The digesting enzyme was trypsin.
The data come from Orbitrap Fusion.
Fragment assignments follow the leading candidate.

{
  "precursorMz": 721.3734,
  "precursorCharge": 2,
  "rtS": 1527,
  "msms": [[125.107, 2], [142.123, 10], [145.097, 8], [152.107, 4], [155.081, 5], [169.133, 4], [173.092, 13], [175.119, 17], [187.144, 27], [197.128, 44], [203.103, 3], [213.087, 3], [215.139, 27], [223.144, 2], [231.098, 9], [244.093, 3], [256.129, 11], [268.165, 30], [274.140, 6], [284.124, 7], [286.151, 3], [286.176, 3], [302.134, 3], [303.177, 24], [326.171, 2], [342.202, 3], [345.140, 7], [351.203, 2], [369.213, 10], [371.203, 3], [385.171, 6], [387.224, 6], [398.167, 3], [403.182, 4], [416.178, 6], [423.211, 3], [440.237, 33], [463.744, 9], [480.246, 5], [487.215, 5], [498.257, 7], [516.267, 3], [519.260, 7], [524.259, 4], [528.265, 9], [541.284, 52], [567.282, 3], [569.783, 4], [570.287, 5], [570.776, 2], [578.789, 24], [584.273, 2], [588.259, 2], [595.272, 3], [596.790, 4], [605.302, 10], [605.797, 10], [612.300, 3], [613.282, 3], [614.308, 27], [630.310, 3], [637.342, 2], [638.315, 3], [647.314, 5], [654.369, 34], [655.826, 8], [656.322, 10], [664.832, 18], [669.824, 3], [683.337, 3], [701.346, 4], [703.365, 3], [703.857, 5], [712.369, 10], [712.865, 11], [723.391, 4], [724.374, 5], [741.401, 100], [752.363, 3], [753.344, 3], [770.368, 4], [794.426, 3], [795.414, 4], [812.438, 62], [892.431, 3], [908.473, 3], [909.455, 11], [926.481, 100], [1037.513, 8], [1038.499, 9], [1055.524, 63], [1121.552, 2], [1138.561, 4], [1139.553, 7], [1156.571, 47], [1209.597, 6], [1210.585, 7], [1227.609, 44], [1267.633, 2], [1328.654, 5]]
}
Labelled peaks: [(175.119, "y(1)"), (303.177, "y(2)"), (440.237, "y(3)"), (541.284, "y(4)"), (654.369, "y(5)"), (741.401, "y(6)"), (371.203, "y(6)++"), (812.438, "y(7)"), (926.481, "y(8)"), (463.744, "y(8)++"), (1055.524, "y(9)"), (528.265, "y(9)++"), (1156.571, "y(10)"), (578.789, "y(10)++"), (1227.609, "y(11)"), (614.308, "y(11)++"), (1328.654, "y(12)"), (664.832, "y(12)++"), (215.139, "b(2)"), (286.176, "b(3)"), (387.224, "b(4)"), (516.267, "b(5)"), (630.310, "b(6)"), (701.346, "b(7)"), (570.287, "b(11)++"), (1267.633, "b(12)"), (286.151, "y(2)-NH3"), (423.211, "y(3)-NH3"), (524.259, "y(4)-NH3"), (637.342, "y(5)-NH3"), (723.391, "y(6)-H2O"), (724.374, "y(6)-NH3"), (794.426, "y(7)-H2O"), (795.414, "y(7)-NH3"), (908.473, "y(8)-H2O"), (909.455, "y(8)-NH3"), (1037.513, "y(9)-H2O"), (1038.499, "y(9)-NH3"), (519.260, "y(9)-H2O++"), (1138.561, "y(10)-H2O"), (569.783, "y(10)-H2O++"), (1209.597, "y(11)-H2O"), (1210.585, "y(11)-NH3"), (605.302, "y(11)-H2O++"), (605.797, "y(11)-NH3++"), (655.826, "y(12)-H2O++"), (656.322, "y(12)-NH3++"), (197.128, "b(2)-H2O"), (268.165, "b(3)-H2O"), (369.213, "b(4)-H2O"), (498.257, "b(5)-H2O"), (612.300, "b(6)-H2O"), (613.282, "b(6)-NH3"), (683.337, "b(7)-H2O"), (770.368, "b(8)-H2O"), (1121.552, "b(11)-H2O"), (187.144, "a(2)"), (712.369, "precursor-H2O++"), (712.865, "precursor-NH3++"), (145.097, "int TA-CO"), (155.081, "int TA-H2O"), (173.092, "int TA"), (203.103, "int TE-CO"), (213.087, "int TE-H2O"), (231.098, "int TE"), (244.093, "int EN"), (256.129, "int TAT-H2O"), (274.140, "int TAT"), (284.124, "int ATE-H2O"), (302.134, "int ATE"), (345.140, "int TEN"), (403.182, "int TATE"), (416.178, "int ATEN")]
Putative peptide: LTATENASLTHQR (99%)
Mods: none | Monoisotopic mass: 1440.7321 Da | Matched intensity: 91% | Neutral mass: 1440.732 Da | Residues whose order the peaks leave open: none